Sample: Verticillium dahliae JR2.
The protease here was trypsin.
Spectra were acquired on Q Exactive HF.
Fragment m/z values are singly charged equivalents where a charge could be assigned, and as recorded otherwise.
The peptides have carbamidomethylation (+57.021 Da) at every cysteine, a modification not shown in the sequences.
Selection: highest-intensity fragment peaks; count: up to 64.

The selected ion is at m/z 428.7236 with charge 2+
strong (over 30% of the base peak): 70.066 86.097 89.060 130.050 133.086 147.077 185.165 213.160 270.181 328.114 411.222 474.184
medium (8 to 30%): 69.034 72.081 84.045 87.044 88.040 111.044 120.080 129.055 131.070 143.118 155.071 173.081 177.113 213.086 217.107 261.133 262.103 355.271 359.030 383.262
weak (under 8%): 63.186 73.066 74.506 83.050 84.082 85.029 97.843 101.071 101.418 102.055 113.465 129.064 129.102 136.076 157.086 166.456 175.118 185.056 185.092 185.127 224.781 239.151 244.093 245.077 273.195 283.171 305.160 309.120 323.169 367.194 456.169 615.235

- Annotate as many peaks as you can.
  70.066	imm P
72.081	imm V
84.045	imm Q-NH3
86.097	imm L/I
88.040	imm D
101.071	imm Q
129.064	y1-H2O
130.050	y1-NH3
147.077	y1
185.092	int. PD-CO
185.165	a2
213.086	int. PD
213.160	b2
244.093	y2-H2O
245.077	y2-NH3
262.103	y2
270.181	b3
328.114	int. PDD
355.271	a4
383.262	b4
456.169	y4-H2O
474.184	y4

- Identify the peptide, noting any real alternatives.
  * IVGLPDDQ, 95%